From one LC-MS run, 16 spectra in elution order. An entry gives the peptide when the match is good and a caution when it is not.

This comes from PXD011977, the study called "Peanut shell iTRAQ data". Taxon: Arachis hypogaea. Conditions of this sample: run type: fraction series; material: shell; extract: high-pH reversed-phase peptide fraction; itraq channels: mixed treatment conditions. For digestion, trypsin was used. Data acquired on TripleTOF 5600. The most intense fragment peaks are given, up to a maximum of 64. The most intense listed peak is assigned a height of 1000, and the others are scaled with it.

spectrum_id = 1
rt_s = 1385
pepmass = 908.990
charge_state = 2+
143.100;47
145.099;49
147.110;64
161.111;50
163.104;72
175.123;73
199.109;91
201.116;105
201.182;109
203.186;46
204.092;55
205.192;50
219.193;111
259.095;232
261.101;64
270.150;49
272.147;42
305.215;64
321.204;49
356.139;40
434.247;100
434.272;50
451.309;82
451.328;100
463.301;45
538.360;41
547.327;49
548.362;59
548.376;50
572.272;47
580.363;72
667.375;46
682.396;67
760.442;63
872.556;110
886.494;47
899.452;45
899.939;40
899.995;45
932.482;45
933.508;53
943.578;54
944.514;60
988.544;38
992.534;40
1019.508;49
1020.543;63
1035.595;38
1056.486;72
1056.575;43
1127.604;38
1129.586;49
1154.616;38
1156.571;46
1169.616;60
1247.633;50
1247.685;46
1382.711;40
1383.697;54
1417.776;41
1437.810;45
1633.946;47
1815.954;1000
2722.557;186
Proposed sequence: [+304.2054]-EITGSDIFAAGK[+304.2054] (0.90)
Calculated mass: 1816.0192 Da; Backbone bonds with an ion: 4 of 11; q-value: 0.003
Annotation: 434.247 [b1], 451.309 [y1], 1169.616 [y9], 547.327 [b2], 899.995 [parent-H2O²⁺]

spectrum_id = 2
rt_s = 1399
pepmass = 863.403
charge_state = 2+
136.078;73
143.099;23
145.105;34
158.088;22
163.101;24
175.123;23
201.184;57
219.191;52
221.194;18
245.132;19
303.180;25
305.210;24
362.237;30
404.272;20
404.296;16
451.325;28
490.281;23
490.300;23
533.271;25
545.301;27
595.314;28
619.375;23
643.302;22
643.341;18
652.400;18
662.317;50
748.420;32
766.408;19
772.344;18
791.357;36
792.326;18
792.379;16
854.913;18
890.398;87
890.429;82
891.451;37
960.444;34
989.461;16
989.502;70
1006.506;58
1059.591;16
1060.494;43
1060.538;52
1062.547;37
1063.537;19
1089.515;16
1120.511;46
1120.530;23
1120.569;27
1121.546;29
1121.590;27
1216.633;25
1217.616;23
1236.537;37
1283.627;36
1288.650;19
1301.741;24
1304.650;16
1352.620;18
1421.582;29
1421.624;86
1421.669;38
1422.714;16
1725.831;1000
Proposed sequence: [+304.2054]-GQFESTEFSFSR (0.90)
Calculated mass: 1724.8313 Da; Backbone bonds with an ion: 7 of 11; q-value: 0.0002
Annotation: 1725.831 [parent], 1236.537 [y10], 960.444 [y8], 748.420 [b4-H2O], 362.237 [b1], 305.210 [cleaved tag], 175.123 [y1], 490.300 [b2], 619.375 [b3-H2O], 643.302 [y5], 158.088 [y1-NH3], 245.132 [y2-NH3], 766.408 [b4], 772.344 [y6], 854.913 [parent-NH3²⁺], 1089.515 [y9]

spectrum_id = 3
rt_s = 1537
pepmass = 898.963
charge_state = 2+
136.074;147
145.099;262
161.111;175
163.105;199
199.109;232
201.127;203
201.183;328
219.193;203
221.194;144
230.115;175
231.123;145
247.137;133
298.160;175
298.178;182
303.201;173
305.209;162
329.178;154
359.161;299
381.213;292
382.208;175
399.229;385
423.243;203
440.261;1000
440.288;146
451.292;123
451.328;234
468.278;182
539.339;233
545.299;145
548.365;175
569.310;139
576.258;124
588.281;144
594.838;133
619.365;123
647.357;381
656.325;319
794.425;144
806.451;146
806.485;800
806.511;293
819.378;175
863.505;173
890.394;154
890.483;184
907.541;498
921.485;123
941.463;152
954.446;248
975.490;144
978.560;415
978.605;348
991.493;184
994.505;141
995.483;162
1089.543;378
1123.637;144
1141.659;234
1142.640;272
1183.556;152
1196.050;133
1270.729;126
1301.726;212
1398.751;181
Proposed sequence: [+42.0106]-GVVTQEYATPVAVPPAR (0.99)
Calculated mass: 1795.9468 Da; Backbone bonds with an ion: 10 of 16; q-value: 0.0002
Annotation: 440.261 [y4], 806.485 [y8], 907.541 [y9], 978.560 [y10], 399.229 [b4], 656.325 [b6], 359.161 [internal TQE], 381.213 [b4-H2O], 1141.659 [y11], 539.339 [y5], 199.109 [b2], 201.127 [internal VT], 423.243 [y4-NH3], 890.483 [parent-NH3²⁺], 991.493 [b9], 298.178 [b3], 1398.751 [y13], 230.115 [internal TQ], 819.378 [b7], 329.178 [internal VTQ], 890.394 [b8], 136.074 [imm(Y)], 1123.637 [y11-H2O], 1270.729 [y12]

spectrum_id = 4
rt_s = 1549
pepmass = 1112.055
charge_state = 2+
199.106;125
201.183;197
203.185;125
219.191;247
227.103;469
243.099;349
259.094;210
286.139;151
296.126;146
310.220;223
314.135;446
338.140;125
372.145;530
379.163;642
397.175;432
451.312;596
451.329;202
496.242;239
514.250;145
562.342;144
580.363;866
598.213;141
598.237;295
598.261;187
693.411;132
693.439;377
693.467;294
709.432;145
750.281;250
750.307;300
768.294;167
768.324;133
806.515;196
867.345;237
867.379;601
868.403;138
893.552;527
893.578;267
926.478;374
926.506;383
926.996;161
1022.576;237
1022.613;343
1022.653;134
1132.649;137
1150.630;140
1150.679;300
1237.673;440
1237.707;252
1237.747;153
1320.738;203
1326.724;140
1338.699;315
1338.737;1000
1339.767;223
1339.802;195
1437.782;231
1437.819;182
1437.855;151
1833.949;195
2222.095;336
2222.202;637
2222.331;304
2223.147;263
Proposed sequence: [+42.0106]-AEEPESTVTSQESLIEK[+304.2054] (0.99)
Calculated mass: 2222.1109 Da; Backbone bonds with an ion: 13 of 16; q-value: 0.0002
Annotation: 1338.737 [y9], 580.363 [y2], 867.379 [b8-H2O], 451.312 [y1], 372.145 [b3], 893.552 [y5], 227.103 [internal EP], 314.135 [internal PES], 926.506 [y14²⁺], 693.439 [y3], 243.099 [b2], 1022.613 [y6], 1150.679 [y7], 598.237 [b5], 2223.147 [parent], 1237.707 [y8], 259.094 [internal EE], 1320.738 [y9-H2O], 806.515 [y4], 1833.949 [y14-H2O], 1437.819 [y10], 768.294 [b7-H2O], 926.996 [y14²⁺ isotope], 296.126 [internal PES-H2O], 514.250 [internal PESTV], 562.342 [y2-H2O], 1132.649 [y7-H2O], 199.106 [internal EP-CO]

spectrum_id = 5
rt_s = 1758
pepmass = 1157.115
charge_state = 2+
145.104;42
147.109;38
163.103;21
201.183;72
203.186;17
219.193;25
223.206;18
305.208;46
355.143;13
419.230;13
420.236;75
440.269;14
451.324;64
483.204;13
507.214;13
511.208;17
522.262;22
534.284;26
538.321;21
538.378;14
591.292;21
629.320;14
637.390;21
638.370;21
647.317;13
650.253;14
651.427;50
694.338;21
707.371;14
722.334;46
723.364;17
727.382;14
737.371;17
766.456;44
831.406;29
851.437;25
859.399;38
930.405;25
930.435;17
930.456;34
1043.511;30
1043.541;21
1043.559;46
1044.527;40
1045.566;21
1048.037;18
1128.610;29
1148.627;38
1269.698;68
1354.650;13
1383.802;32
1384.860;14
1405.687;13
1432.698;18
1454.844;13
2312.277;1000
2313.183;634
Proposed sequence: [+304.2054]-DNGMHALIIYDDLSK[+304.2054] (0.99)
Calculated mass: 2312.2296 Da; Backbone bonds with an ion: 12 of 14; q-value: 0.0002
Annotation: 420.236 [b1], 1269.698 [b9], 451.324 [y1], 651.427 [y3], 722.334 [b4], 305.208 [cleaved tag], 766.456 [y4], 1044.527 [y6], 859.399 [b5], 1148.627 [parent-NH3²⁺], 1383.802 [y9], 1043.511 [b7], 831.406 [a5], 534.284 [b2], 522.262 [b7²⁺], 591.292 [b3], 694.338 [a4], 1432.698 [b10], 930.435 [b6], 1454.844 [y10]

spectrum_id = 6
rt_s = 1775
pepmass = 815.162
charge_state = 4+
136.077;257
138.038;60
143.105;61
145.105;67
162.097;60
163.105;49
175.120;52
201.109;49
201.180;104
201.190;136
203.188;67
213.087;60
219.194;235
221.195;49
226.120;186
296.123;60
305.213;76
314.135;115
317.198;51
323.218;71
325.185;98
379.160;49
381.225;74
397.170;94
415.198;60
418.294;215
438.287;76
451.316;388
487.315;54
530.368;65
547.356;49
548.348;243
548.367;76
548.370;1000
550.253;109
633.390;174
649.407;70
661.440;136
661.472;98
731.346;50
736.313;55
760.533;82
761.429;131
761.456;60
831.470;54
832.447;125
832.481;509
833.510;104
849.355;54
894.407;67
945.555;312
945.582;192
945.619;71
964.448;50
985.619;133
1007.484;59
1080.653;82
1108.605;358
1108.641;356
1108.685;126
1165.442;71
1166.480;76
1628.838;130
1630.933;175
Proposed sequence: [+304.2054]-ISQQALYPDTTYGVDSGGDPQVIPK[+304.2054] (0.90)
Calculated mass: 3256.7077 Da; Backbone bonds with an ion: 11 of 24; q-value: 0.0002
Annotation: 548.370 [y2], 832.481 [b5], 451.316 [y1], 1108.641 [b7], 945.555 [b6], 136.077 [imm(Y)], 418.294 [b1], 226.120 [internal PQ], 633.390 [b3], 661.440 [y3], 985.619 [y6], 314.135 [internal PDT], 325.185 [internal PQV], 760.533 [y4], 305.213 [cleaved tag], 761.456 [b4], 213.087 [internal PD], 296.123 [internal PDT-H2O], 415.198 [internal SQQA], 487.315 [b2-H2O]

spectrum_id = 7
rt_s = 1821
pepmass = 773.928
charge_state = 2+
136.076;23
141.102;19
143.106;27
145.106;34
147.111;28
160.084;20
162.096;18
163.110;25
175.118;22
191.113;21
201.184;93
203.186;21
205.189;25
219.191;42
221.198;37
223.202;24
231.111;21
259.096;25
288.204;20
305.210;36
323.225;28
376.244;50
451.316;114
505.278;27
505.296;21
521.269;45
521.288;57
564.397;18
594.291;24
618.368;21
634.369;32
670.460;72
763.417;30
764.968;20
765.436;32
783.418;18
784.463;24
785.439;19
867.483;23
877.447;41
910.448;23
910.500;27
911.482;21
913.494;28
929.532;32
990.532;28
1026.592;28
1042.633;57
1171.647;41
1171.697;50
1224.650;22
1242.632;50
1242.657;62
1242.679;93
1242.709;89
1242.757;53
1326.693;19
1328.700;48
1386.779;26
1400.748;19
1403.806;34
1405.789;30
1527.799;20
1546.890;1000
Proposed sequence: [+304.2054]-TDLEFWK[+304.2054] (0.90)
Calculated mass: 1545.8653 Da; Backbone bonds with an ion: 4 of 6; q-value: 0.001
Annotation: 451.316 [y1], 521.288 [b2], 305.210 [cleaved tag], 765.436 [parent-NH3²⁺], 634.369 [b3], 763.417 [b4], 1026.592 [y5], 913.494 [y4], 505.278 [y5-NH3²⁺], 784.463 [y3]

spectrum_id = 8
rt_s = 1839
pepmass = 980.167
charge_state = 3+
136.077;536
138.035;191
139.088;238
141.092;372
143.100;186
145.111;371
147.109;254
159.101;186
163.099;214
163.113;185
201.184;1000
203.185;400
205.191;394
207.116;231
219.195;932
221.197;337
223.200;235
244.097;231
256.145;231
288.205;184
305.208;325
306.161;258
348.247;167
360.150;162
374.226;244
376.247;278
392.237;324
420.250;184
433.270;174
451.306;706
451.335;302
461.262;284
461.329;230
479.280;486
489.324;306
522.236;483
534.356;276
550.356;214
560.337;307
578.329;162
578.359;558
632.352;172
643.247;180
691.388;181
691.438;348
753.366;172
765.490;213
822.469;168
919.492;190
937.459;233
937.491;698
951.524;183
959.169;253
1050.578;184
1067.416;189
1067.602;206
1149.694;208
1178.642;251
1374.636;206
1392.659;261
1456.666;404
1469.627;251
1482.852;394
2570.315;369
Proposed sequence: [+304.2054]-SSVLMDIK[+304.2054]PWDDETDM[+15.9949]K[+304.2054] (0.98)
Calculated mass: 2937.5232 Da; Backbone bonds with an ion: 9 of 16; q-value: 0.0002
Annotation: 451.306 [y1], 937.491 [b6], 578.359 [b3], 479.280 [b2], 1456.666 [y9], 1482.852 [b8], 691.438 [b4], 305.208 [cleaved tag], 392.237 [b1], 560.337 [b3-H2O], 461.262 [b2-H2O], 534.356 [y2-CH4SO], 1392.659 [y9-CH4SO], 550.356 [a3], 919.492 [b6-H2O], 1050.578 [b7], 822.469 [b5]

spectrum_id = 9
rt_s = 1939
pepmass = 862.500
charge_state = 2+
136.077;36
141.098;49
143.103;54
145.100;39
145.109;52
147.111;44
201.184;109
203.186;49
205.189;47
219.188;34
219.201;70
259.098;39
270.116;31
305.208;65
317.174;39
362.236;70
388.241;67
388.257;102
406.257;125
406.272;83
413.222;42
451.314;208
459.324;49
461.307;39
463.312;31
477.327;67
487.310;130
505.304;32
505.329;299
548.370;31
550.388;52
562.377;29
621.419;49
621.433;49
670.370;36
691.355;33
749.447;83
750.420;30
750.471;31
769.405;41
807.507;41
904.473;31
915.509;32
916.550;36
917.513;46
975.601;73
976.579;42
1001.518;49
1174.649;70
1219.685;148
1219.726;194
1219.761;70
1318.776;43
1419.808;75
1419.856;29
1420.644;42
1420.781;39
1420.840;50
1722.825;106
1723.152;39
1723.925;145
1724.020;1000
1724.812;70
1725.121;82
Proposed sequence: [+304.2054]-TVPFPAWAVK[+304.2054] (0.99)
Calculated mass: 1723.0282 Da; Backbone bonds with an ion: 7 of 9; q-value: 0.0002
Annotation: 1724.020 [parent], 505.329 [b2], 451.314 [y1], 1219.726 [y8], 487.310 [b2-H2O], 406.257 [b1], 749.447 [b4], 975.601 [y6], 1174.649 [b8], 477.327 [a2], 305.208 [cleaved tag], 550.388 [y2], 621.419 [y3], 917.513 [b6], 1318.776 [y9], 413.222 [internal PFPA], 807.507 [y4]

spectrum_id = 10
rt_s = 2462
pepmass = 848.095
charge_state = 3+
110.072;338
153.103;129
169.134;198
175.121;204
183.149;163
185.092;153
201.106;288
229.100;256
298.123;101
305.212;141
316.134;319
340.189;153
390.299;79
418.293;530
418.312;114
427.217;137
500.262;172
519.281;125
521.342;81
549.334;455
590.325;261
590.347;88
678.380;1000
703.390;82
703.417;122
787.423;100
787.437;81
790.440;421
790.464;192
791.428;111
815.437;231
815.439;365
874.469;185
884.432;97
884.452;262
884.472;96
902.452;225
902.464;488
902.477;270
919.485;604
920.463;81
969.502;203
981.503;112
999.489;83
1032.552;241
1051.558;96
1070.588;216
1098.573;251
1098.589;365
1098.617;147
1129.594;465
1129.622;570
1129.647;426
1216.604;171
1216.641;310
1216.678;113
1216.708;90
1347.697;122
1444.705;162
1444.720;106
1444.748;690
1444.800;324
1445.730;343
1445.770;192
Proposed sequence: [+304.2054]-IMEHSPVPMSPLESLASSAVR (0.99)
Calculated mass: 2541.3238 Da; Backbone bonds with an ion: 17 of 20; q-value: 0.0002
Annotation: 678.380 [b3], 1444.748 [y14], 919.485 [y9], 1129.622 [y11], 418.293 [b1], 549.334 [b2], 790.440 [y8], 815.439 [b4], 1098.589 [b7], 1445.730 [y14 isotope], 110.072 [imm(H)], 316.134 [internal PMS], 1216.641 [y12], 201.106 [internal PM-CO], 902.477 [b5], 884.452 [b5-H2O], 590.325 [y6], 229.100 [internal PM], 1032.552 [y10], 902.452 [y9-NH3], 1070.588 [a7], 175.121 [y1], 1445.770 [y14 isotope], 874.469 [a5], 500.262 [b6²⁺], 185.092 [internal SP], 340.189 [internal PLE], 305.212 [cleaved tag], 427.217 [internal SPLE], 519.281 [y5], 703.417 [y7], 1347.697 [y13], 981.503 [b6-H2O], 298.123 [internal PMS-H2O], 920.463 [b14²⁺], 521.342 [a2], 787.437 [a4], 390.299 [a1]

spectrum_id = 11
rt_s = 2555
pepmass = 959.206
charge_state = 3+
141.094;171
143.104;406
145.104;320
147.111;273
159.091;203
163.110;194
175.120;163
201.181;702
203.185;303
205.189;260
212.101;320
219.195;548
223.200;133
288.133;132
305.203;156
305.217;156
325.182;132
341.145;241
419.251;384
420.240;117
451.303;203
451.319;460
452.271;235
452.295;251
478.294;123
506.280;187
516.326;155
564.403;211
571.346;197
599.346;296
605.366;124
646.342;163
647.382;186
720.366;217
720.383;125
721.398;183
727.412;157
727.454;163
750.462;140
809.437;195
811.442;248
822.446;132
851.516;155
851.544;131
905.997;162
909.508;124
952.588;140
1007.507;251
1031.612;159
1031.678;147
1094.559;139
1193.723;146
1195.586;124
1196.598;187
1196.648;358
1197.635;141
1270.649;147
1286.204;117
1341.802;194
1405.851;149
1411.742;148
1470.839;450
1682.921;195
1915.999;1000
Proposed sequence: [+304.2054]-FFK[+304.2054]PNVEPDQLTTWLK[+304.2054] (0.99)
Calculated mass: 2874.6412 Da; Backbone bonds with an ion: 12 of 15; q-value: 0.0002
Annotation: 451.319 [y1], 1470.839 [b7], 599.346 [b2], 341.145 [internal PDQ], 452.271 [b1], 564.403 [y2], 159.091 [imm(W)], 571.346 [a2], 1682.921 [b9], 1341.802 [b6], 646.342 [y8-NH3²⁺], 905.997 [b10²⁺], 727.412 [b7-NH3²⁺], 305.217 [cleaved tag], 851.516 [y4], 516.326 [b3²⁺], 1405.851 [y9], 1031.678 [b3], 1193.723 [y7], 750.462 [y3], 952.588 [y5]
Probable second peptide in the scan: [+304.2054]-NSVDTWVYPNLFR [z=2] - 175.120 [y1], 506.280 [b2], 720.383 [b4], 809.437 [y6], 1007.507 [b6], 1094.559 [y8]

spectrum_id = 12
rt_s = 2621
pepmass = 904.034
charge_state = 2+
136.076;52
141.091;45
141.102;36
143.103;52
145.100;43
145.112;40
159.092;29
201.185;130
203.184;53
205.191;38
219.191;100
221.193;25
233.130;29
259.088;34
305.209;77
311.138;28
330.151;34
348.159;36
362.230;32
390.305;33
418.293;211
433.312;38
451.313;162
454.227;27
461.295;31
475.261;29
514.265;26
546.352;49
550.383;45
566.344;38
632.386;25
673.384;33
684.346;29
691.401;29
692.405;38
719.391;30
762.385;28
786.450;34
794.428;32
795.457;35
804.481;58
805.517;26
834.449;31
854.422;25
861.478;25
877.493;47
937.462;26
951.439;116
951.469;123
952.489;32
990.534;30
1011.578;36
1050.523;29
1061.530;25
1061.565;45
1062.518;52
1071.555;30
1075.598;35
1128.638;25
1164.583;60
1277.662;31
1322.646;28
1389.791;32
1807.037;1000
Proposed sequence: [+304.2054]-LWSLVPQEVK[+304.2054] (0.99)
Calculated mass: 1806.0865 Da; Backbone bonds with an ion: 5 of 9; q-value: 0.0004
Annotation: 418.293 [b1], 451.313 [y1], 305.209 [cleaved tag], 804.481 [b4], 550.383 [y2], 673.384 [b3-H2O], 1389.791 [y9], 691.401 [b3], 159.092 [imm(W)]

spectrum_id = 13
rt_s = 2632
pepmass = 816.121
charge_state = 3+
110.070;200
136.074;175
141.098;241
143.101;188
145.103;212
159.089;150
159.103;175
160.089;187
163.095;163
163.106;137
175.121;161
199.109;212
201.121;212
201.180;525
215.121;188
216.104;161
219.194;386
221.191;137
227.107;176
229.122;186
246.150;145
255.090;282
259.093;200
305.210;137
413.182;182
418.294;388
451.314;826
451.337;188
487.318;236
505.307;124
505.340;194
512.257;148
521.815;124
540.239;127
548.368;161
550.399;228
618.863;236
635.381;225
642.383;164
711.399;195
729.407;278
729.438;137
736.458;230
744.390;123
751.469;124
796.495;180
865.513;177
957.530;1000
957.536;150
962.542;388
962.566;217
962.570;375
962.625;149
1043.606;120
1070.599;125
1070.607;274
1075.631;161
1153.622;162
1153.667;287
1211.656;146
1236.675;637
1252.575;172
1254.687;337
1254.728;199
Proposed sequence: [+304.2054]-LSHSIDLTTVLPEWVK[+304.2054] (0.99)
Calculated mass: 2445.4093 Da; Backbone bonds with an ion: 12 of 15; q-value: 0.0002
Annotation: 957.530 [b6], 451.314 [y1], 418.294 [b1], 962.542 [y14-H2O²⁺], 1254.687 [b9-H2O], 1153.667 [b8-H2O], 729.407 [b4], 1070.607 [b7], 487.318 [b2-H2O], 736.458 [y3], 550.399 [y2], 962.566 [y5], 110.070 [imm(H)], 711.399 [b4-H2O], 505.340 [b2], 413.182 [internal PEW], 865.513 [y4], 642.383 [b3], 1075.631 [y6], 159.089 [imm(W)], 305.210 [cleaved tag]

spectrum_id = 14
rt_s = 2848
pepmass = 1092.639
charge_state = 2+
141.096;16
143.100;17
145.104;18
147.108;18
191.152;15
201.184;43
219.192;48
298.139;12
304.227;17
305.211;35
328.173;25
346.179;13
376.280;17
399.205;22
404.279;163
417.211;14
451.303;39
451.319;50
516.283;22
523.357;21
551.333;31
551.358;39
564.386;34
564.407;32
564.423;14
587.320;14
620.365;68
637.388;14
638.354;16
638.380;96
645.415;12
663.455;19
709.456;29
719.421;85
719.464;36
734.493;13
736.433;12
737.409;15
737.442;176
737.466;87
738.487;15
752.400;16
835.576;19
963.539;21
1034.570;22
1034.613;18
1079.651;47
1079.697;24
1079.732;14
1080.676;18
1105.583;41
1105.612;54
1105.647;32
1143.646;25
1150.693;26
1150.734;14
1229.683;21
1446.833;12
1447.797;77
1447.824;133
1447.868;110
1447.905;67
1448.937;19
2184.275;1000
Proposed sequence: [+304.2054]-VFSVPEAAPFTAVLK[+304.2054] (0.99)
Calculated mass: 2183.2816 Da; Backbone bonds with an ion: 12 of 14; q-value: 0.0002
Annotation: 2184.275 [parent], 737.442 [b4], 404.279 [b1], 1447.824 [y11], 638.380 [b3], 719.421 [b4-H2O], 620.365 [b3-H2O], 1105.612 [b8], 451.319 [y1], 551.358 [b2], 305.211 [cleaved tag], 564.407 [y2], 709.456 [a4], 1079.697 [y7], 1034.570 [b7], 516.283 [internal PFTAV], 963.539 [b6], 523.357 [a2], 663.455 [y3], 835.576 [y5], 376.280 [a1], 1150.734 [y8], 417.211 [internal APFT], 734.493 [y4], 346.179 [internal PFT], 298.139 [internal PEA]

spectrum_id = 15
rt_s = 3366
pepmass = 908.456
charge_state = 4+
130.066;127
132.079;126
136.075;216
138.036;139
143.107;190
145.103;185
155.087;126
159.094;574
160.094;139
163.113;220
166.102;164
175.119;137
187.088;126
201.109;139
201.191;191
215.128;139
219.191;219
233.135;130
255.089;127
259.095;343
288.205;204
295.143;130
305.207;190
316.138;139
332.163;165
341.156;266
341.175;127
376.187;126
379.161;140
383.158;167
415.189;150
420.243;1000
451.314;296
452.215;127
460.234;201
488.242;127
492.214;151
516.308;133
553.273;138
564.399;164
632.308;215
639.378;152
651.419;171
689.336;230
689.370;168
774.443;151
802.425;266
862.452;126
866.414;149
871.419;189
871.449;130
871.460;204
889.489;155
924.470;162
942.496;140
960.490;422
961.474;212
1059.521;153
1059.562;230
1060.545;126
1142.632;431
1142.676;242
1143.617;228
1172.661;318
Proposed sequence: [+304.2054]-DPNGISAVIPGWFSEISPMWPGEAHSLK[+304.2054] (0.60) / [+304.2054]-RMYLSTSPSSANLTGFSTSHHRPSC[+57.0215]LK[+304.2054] (0.05)
Different peptides fit this precursor.
Annotation (first sequence): 420.243 [b1], 159.094 [imm(W)], 1142.632 [y8], 451.314 [y1], 341.156 [internal PGW], 1143.617 [y8 isotope], 305.207 [cleaved tag], 651.419 [y3], 564.399 [y2], 492.214 [internal PGEAH], 942.496 [b7-NH3], 160.094 [imm(W) isotope], 871.449 [b6-NH3], 1060.545 [y16²⁺]

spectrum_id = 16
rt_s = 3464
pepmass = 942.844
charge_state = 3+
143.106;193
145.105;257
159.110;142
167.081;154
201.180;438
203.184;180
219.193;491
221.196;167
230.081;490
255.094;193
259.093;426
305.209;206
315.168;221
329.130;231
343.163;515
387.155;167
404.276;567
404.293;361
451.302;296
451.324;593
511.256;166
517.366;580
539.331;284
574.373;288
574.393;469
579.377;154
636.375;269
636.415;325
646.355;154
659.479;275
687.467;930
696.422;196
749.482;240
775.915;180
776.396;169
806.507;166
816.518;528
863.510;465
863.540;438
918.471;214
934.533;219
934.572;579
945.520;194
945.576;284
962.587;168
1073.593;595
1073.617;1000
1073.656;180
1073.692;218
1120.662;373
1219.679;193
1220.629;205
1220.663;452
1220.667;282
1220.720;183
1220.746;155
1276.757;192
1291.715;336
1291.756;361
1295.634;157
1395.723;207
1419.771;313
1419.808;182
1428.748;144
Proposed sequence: [+304.2054]-VLGIEEQFAQMGVSVAGGLGQK[+304.2054] (0.99)
Calculated mass: 2825.5571 Da; Backbone bonds with an ion: 19 of 21; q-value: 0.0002
Annotation: 1073.617 [b7], 687.467 [b4], 451.324 [y1], 517.366 [b2], 934.572 [y7], 404.276 [b1], 816.518 [b5], 574.393 [b3], 863.540 [y6], 259.093 [internal EE], 1120.662 [y9], 1291.715 [b9], 636.415 [y3], 1419.771 [b10], 945.576 [b6], 1220.667 [b8], 659.479 [a4], 749.482 [y4], 315.168 [internal SVAG], 305.209 [cleaved tag], 1276.757 [y11], 387.155 [internal EEQ], 806.507 [y5], 579.377 [y2]